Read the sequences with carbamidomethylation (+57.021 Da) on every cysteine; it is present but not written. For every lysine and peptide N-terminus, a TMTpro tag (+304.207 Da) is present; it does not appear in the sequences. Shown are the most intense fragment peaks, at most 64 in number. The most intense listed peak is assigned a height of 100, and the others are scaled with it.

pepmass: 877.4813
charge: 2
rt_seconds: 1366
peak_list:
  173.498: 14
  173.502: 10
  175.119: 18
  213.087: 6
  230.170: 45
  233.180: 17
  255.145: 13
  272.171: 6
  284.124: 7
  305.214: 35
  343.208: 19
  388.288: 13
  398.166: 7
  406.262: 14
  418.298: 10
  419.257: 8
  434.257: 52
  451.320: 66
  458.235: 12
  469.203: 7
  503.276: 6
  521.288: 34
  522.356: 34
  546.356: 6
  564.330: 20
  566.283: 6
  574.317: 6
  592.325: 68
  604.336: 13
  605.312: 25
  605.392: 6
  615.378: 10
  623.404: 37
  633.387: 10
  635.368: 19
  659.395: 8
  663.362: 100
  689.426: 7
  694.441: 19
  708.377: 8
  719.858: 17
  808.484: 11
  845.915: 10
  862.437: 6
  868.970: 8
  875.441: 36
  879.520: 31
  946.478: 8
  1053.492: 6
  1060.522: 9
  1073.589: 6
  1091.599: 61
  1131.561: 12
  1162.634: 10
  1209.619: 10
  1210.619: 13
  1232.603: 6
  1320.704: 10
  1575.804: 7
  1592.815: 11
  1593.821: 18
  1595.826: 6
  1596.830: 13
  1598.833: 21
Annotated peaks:
ion	m/z
internal PD	213.087
internal APD	284.124
cleaved tag	305.214
internal PDAN	398.166
a1	406.262
b1	434.257
y1	451.320
internal PDANA	469.203
b2-H2O	503.276
b2	521.288
y2	522.356
a3	564.330
b3-H2O	574.317
b3	592.325
y3-H2O	605.392
y3	623.404
a4	635.368
b4	663.362
y4	694.441
y5	808.484
precursor-NH3^2+	868.970
b6	875.441
y6	879.520
b7	946.478
b8	1060.522
y8-H2O	1073.589
y8	1091.599
b9	1131.561
y9	1162.634
b10	1232.603
y11	1320.704
Top candidate: ESAAPDANATAK
ID confidence: secure
Modified residues: only the fixed ones
Elemental formula: C62[13C]14H126N16[15N]4O26
Theoretical neutral mass: 1752.9503 Da
Precursor mass error: -1.3 ppm
Matched intensity: 64%
Cleavages seen: 10 of 11

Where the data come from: Taxon: Rattus norvegicus. Brain proteomes of two parental rat strains and 29 HXB/BXH recombinant inbred strains were profiled by TMT-based proteomics to map genetic regulation of protein expression. Runs are fractions of pooled TMT-labelled samples, so individual strains are mixed within each run. Experimental condition: material: whole brain. Protease for the digest: trypsin. Tandem mass spectra were obtained on Orbitrap Fusion by means of HCD fragmentation.